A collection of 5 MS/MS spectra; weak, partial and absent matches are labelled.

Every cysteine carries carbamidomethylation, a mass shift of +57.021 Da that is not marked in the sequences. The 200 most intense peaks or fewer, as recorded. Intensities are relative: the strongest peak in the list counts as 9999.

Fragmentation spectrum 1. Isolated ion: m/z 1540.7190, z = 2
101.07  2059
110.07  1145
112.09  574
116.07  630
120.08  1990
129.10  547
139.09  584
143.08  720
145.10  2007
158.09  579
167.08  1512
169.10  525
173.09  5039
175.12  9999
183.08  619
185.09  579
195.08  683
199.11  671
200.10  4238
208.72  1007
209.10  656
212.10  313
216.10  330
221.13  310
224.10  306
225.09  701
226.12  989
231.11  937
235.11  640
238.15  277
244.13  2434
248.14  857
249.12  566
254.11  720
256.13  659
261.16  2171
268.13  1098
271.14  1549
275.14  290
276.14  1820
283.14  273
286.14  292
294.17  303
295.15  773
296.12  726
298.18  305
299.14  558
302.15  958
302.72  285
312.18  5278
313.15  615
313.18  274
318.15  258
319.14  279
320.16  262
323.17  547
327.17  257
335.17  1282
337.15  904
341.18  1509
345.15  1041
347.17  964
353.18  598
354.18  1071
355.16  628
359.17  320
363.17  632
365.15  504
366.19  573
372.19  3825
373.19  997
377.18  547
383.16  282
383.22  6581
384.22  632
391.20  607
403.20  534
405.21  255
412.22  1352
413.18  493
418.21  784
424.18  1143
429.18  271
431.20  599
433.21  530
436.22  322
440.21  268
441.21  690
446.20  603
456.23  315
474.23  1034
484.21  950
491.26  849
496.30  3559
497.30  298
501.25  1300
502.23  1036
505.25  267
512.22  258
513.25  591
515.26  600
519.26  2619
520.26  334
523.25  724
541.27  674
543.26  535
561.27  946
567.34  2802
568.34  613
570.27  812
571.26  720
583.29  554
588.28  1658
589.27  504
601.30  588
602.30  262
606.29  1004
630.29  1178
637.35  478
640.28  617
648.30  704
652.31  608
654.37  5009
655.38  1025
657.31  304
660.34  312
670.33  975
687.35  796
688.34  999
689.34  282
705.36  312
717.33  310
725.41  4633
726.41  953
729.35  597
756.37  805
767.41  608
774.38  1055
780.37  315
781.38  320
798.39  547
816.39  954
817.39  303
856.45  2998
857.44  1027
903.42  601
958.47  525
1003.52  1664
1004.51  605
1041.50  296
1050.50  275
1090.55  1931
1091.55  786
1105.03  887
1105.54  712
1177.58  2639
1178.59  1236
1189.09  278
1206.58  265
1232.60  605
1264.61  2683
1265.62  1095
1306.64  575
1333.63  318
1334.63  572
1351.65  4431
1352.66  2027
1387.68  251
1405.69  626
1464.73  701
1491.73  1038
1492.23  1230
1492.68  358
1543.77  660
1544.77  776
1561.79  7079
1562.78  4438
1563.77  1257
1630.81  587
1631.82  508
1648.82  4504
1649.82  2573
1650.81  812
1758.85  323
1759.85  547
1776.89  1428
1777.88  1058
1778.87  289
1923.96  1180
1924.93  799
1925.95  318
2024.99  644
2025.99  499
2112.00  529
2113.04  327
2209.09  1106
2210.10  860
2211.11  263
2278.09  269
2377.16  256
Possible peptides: {"TAAQFSVS[+79.9663]PSTFQSPISSSSFMASALAHR": "95%"}
Peak annotations: 175.12 y1, 312.18 y2, 383.22 y3, 496.30 y4, 567.34 y5, 654.37 y6, 725.41 y7, 856.45 y8, 1003.52 y9, 1090.55 y10, 1177.58 y11, 1264.61 y12, 1351.65 y13, 1464.73 y14, 1561.79 y15, 1648.82 y16, 1776.89 y17, 1923.96 y18, 2024.99 y19, 2209.09 y21, 1105.03 y21(2+), 173.09 b2, 244.13 b3, 372.19 b4, 519.26 b5, 606.29 b6, 705.36 b7, 158.09 y1-17, 294.17 y2-18, 295.15 y2-17, 366.19 y3-17, 637.35 y6-17, 1333.63 y13-18, 1543.77 y15-18, 1544.77 y15-17, 1630.81 y16-18, 816.39 y16-17(2+), 1758.85 y17-18, 1759.85 y17-17, 2278.09 y22-98, 2377.16 y23-98, 1189.09 y23-98(2+), 1232.60 y24-98(2+), 1405.69 y27-98(2+), 226.12 b3-18, 354.18 b4-18, 355.16 b4-17, 501.25 b5-18, 502.23 b5-17, 588.28 b6-18, 687.35 b7-18, 688.34 b7-17, 774.38 b8-98, 958.47 b10-98, 1206.58 b12-98, 1334.63 b13-98, 145.10 a2, 491.26 a5, 1491.73 precursor-98(2+), 143.08 internal-AA, 167.08 internal-PS-18, 185.09 internal-PS, 200.10 internal-AQ, 209.10 internal-AH, 216.10 internal-QS, 221.13 internal-TF-28, 231.11 internal-TF-18, 235.11 internal-FS, 248.14 internal-QF-28, 249.12 internal-TF, 268.13 internal-PST-18, 271.14 internal-AAQ, 276.14 internal-QF, 286.14 internal-PST, 298.18 internal-SPI, 313.15 internal-QSP, 345.15 internal-QFS-18, 347.17 internal-AQF, 359.17 internal-TFQ-18, 363.17 internal-QFS, 377.18 internal-TFQ, 418.21 internal-AAQF, 433.21 internal-PSTF, 561.27 internal-PSTFQ, 648.30 internal-PSTFQS, 101.07 imm. Q, 110.07 imm. H, 112.09 imm. R-17, 120.08 imm. F, 313.18 y2 iso1, 373.19 b4 iso1, 384.22 y3 iso1, 497.30 y4 iso1, 520.26 b5 iso1, 568.34 y5 iso1, 655.38 y6 iso1, 689.34 b7-17 iso1, 726.41 y7 iso1, 1091.55 y10 iso1, 1105.54 y21(2+) iso1, 1178.59 y11 iso1, 1265.62 y12 iso1, 1352.66 y13 iso1, 1492.23 precursor-98(2+) iso1, 1562.78 y15 iso1, 1631.82 y16-18 iso1, 1649.82 y16 iso1, 1777.88 y17 iso1, 1778.87 y17 iso2, 2025.99 y19 iso1, 2210.10 y21 iso1, 2211.11 y21 iso2

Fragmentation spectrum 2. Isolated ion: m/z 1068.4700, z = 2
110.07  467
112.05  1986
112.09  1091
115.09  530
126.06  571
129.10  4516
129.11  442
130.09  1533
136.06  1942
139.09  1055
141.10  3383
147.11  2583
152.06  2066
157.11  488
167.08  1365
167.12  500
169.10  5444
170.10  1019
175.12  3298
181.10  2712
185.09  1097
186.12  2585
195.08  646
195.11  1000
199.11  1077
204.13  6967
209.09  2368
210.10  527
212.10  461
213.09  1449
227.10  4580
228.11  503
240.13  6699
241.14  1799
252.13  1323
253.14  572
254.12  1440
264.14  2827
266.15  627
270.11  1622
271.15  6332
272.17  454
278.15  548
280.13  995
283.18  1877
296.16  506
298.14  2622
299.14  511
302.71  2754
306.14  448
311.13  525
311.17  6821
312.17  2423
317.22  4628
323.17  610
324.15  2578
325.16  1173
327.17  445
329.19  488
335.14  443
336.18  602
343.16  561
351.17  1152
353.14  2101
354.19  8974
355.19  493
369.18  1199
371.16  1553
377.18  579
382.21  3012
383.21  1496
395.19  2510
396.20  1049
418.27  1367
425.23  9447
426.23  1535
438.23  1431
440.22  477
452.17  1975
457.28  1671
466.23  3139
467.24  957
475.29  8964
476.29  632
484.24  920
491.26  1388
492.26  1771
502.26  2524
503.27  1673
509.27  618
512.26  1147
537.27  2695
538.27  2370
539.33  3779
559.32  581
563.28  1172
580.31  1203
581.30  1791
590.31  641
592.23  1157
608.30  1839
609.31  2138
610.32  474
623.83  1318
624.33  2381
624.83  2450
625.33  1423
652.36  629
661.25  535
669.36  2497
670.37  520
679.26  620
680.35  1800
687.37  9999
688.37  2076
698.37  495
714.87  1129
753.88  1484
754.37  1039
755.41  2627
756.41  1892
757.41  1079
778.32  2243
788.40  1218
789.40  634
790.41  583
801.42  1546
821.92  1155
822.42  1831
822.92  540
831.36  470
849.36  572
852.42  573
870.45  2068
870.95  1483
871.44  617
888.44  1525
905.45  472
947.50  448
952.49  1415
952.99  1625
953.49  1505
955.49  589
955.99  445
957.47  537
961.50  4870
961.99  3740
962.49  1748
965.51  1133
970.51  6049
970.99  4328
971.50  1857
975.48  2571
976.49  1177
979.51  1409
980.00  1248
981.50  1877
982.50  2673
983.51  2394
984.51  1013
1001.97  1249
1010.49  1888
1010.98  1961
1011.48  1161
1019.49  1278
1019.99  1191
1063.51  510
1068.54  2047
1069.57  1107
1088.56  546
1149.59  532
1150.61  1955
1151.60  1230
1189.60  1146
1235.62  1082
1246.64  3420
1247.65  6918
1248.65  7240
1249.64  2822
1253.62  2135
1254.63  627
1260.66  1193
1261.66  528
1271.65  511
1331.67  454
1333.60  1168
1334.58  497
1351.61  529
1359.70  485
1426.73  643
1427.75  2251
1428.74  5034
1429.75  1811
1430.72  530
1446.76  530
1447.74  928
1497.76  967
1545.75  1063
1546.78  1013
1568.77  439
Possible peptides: {"RNT[+79.9663]ASS[+79.9663]VATLSSNPDGTLGK": "90%", "RNT[+79.9663]AS[+79.9663]SVATLSSNPDGTLGK": "10%"}
Peak annotations for the leading candidate: 147.11 y1, 204.13 y2, 317.22 y3, 418.27 y4, 475.29 y5, 590.31 y6, 687.37 y7, 801.42 y8, 888.44 y9, 975.48 y10, 1088.56 y11, 1189.60 y12, 1260.66 y13, 680.35 y14(2+), 271.15 b2, 452.17 b3, 129.10 y1-18, 130.09 y1-17, 186.12 y2-18, 457.28 y5-18, 669.36 y7-18, 957.47 y10-18, 1428.74 y15-98, 714.87 y15-98(2+), 354.19 b3-98, 425.23 b4-98, 512.26 b5-98, 592.23 b5-18, 679.26 b6-98, 778.32 b7-98, 849.36 b8-98, 1351.61 b13-98, 129.11 a1, 1019.49 precursor-98(2+), 270.11 internal-PDG, 371.16 internal-PDGT, 484.24 internal-PDGTL, 112.09 imm. R-17, 355.19 b3-98 iso1, 476.29 y5 iso1, 670.37 y7-18 iso1, 688.37 y7 iso1, 1019.99 precursor-98(2+) iso1, 1261.66 y13 iso1, 1429.75 y15-98 iso1

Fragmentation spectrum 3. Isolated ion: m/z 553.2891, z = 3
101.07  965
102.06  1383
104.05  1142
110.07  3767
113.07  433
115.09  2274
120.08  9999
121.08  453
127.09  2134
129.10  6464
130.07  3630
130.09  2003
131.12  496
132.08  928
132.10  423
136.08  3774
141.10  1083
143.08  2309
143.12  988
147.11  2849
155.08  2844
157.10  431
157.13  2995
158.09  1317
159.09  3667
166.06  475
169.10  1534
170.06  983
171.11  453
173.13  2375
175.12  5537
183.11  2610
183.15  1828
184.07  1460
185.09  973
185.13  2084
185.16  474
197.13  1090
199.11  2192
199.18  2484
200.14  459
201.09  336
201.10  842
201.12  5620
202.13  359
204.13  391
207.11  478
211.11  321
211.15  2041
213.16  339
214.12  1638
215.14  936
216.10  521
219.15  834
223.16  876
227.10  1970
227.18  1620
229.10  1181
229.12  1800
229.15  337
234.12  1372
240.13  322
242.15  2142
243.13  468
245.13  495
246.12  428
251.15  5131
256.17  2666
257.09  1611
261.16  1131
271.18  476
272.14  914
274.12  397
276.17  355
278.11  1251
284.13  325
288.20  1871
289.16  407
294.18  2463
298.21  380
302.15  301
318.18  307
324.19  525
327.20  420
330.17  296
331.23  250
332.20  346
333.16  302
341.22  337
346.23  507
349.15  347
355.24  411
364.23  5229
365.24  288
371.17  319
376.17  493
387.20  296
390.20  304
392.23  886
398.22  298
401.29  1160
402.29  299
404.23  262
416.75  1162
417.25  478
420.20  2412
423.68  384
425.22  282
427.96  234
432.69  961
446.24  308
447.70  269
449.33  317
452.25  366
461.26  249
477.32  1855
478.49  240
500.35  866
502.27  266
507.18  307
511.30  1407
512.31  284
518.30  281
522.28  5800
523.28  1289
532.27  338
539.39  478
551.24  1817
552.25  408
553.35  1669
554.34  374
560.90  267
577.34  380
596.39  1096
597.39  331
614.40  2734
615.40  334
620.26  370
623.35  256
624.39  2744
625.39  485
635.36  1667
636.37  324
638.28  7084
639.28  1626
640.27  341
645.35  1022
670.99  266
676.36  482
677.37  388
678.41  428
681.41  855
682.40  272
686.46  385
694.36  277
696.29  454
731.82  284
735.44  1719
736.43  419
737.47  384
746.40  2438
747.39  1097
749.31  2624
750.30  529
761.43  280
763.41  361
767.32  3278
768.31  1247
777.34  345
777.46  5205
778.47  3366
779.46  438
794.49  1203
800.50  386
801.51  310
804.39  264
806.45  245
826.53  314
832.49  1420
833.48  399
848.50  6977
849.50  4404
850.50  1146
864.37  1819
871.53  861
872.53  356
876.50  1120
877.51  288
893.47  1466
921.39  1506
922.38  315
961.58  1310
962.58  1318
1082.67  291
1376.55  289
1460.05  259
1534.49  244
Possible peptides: {"LHLIFIGPESMMNR": "99%"}
Peak annotations: 175.12 y1, 289.16 y2, 420.20 y3, 551.24 y4, 638.28 y5, 767.32 y6, 864.37 y7, 432.69 y7(2+), 921.39 y8, 251.15 b2, 364.23 b3, 477.32 b4, 624.39 b5, 737.47 b6, 794.49 b7, 158.09 y1-17, 272.14 y2-17, 620.26 y5-18, 749.31 y6-18, 423.68 y7-18(2+), 346.23 b3-18, 223.16 a2, 449.33 a4, 596.39 a5, 318.18 internal-FIG, 511.30 internal-HLIF, 102.06 imm. E, 104.05 imm. M, 110.07 imm. H, 120.08 imm. F, 121.08 imm. F iso1, 365.24 b3 iso1, 512.31 internal-HLIF iso1, 552.25 y4 iso1, 625.39 b5 iso1, 639.28 y5 iso1, 922.38 y8 iso1

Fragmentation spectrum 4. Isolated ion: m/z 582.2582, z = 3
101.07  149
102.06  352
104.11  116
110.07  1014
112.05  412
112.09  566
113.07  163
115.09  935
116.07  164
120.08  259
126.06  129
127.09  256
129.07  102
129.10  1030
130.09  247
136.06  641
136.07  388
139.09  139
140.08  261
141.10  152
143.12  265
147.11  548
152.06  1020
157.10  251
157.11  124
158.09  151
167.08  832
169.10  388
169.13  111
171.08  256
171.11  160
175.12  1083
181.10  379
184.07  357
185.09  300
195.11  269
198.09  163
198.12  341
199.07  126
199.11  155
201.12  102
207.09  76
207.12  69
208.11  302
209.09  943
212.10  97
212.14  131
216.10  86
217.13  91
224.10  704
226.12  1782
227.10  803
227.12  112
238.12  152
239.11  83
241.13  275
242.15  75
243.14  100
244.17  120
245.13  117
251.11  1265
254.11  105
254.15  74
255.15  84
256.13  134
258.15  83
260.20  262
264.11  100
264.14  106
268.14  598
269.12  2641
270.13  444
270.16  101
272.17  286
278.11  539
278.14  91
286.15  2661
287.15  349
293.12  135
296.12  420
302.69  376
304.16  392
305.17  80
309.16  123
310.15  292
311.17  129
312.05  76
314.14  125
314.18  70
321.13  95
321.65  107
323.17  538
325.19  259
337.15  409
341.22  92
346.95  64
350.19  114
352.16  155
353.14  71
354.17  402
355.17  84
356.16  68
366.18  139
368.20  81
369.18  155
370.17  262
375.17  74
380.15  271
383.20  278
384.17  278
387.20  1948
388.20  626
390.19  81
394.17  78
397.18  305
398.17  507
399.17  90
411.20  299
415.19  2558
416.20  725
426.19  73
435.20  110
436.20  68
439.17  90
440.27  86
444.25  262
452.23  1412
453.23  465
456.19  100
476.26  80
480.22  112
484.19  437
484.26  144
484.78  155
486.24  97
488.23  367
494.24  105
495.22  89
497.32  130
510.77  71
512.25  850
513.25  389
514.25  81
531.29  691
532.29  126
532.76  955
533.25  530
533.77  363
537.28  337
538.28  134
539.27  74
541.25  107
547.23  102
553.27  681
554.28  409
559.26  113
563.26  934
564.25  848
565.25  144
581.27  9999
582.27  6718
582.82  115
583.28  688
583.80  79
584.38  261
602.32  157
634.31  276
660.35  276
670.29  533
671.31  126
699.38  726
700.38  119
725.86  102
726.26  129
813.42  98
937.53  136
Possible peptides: {"RDS[+79.9663]FASSTNPASPTAR": "65%", "RDSFAS[+79.9663]STNPASPTAR": "20%", "RDSFASS[+79.9663]TNPASPTAR": "5%"}
Peak annotations for the leading candidate: 175.12 y1, 444.25 y4, 531.29 y5, 602.32 y6, 699.38 y7, 350.19 y7(2+), 813.42 y8, 157.11 y1-18, 158.09 y1-17, 488.23 b4-98, 559.26 b5-98, 726.26 b6-18, 112.09 imm. R-17, 120.08 imm. F, 700.38 y7 iso1

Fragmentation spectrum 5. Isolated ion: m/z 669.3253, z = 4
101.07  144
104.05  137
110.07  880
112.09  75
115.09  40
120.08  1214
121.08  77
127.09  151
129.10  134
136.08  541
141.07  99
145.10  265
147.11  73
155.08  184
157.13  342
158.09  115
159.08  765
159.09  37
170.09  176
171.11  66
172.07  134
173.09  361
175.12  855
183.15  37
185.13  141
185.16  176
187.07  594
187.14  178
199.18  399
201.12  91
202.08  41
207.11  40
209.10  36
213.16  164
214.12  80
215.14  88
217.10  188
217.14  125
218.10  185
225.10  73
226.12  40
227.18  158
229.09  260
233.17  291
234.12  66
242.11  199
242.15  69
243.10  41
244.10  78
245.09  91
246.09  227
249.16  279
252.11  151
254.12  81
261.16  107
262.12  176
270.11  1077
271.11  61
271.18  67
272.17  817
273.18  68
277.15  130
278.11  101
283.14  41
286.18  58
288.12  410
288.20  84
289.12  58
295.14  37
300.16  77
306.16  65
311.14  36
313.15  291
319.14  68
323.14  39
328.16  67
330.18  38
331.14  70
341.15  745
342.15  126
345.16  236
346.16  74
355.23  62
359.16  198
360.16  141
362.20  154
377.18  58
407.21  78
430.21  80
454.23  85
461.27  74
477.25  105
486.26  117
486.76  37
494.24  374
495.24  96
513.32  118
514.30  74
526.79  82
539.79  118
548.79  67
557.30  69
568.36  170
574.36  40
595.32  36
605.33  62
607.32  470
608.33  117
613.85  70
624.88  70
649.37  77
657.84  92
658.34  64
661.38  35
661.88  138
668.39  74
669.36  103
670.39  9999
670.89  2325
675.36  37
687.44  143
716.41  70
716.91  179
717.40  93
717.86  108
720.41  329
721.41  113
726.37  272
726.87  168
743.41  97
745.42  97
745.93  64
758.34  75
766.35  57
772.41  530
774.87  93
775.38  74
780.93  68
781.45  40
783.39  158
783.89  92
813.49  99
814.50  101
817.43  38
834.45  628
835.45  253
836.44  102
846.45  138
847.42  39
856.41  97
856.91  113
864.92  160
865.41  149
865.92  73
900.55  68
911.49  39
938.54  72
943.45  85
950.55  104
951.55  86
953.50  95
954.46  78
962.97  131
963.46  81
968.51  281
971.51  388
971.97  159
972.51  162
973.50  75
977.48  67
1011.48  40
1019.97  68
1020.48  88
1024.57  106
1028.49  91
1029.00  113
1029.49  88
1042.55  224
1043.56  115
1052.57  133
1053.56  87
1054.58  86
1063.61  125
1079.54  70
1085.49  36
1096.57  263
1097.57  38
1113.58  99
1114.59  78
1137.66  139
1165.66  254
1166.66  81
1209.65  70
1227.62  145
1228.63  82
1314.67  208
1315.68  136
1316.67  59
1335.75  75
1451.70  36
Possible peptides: {"DATAIFNGGVYNHSNAAHNLLSTMR": "99%"}
Peak annotations: 175.12 y1, 306.16 y2, 407.21 y3, 494.24 y4, 607.32 y5, 720.41 y6, 834.45 y7, 971.51 y8, 486.26 y8(2+), 1042.55 y9, 1113.58 y10, 557.30 y10(2+), 1227.62 y11, 1314.67 y12, 657.84 y12(2+), 1451.70 y13, 726.37 y13(2+), 783.39 y14(2+), 864.92 y15(2+), 1028.49 y19(2+), 187.07 b2, 288.12 b3, 359.16 b4, 158.09 y1-17, 817.43 y7-17, 953.50 y8-18, 477.25 y8-18(2+), 1096.57 y10-17, 548.79 y10-17(2+), 717.86 y13-17(2+), 774.87 y14-17(2+), 856.41 y15-17(2+), 962.97 y18-17(2+), 1019.97 y19-17(2+), 270.11 b3-18, 341.15 b4-18, 454.23 b5-18, 159.08 a2, 145.10 internal-AT-28, 155.08 internal-AT-18, 157.13 internal-AI-28, 172.07 internal-NG, 173.09 internal-AT, 185.13 internal-AI, 199.18 internal-LL-28, 201.12 internal-LS, 202.08 internal-SN, 209.10 internal-AH, 214.12 internal-GGV, 225.10 internal-HS, 227.18 internal-LL, 229.09 internal-NGG, 233.17 internal-IF-28, 234.12 internal-FN-28, 252.11 internal-NH, 261.16 internal-IF, 262.12 internal-FN, 278.11 internal-YN, 286.18 internal-TAI, 319.14 internal-FNG, 328.16 internal-NGGV, 377.18 internal-VYN, 104.05 imm. M, 110.07 imm. H, 112.09 imm. R-17, 120.08 imm. F, 136.08 imm. Y, 121.08 imm. F iso1, 271.11 b3-18 iso1, 289.12 b3 iso1, 342.15 b4-18 iso1, 486.76 y8(2+) iso1, 495.24 y4 iso1, 608.33 y5 iso1, 658.34 y12(2+) iso1, 721.41 y6 iso1, 726.87 y13(2+) iso1, 775.38 y14-17(2+) iso1, 783.89 y14(2+) iso1, 835.45 y7 iso1, 856.91 y15-17(2+) iso1, 865.41 y15(2+) iso1, 865.92 y15(2+) iso2, 972.51 y8 iso1, 973.50 y8 iso2, 1020.48 y19-17(2+) iso1, 1029.00 y19(2+) iso1, 1043.56 y9 iso1, 1097.57 y10-17 iso1, 1114.59 y10 iso1, 1228.63 y11 iso1

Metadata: The biological material was derived from Neurospora crassa. Protease for the digest: trypsin. The instrument in this experiment was Q Exactive.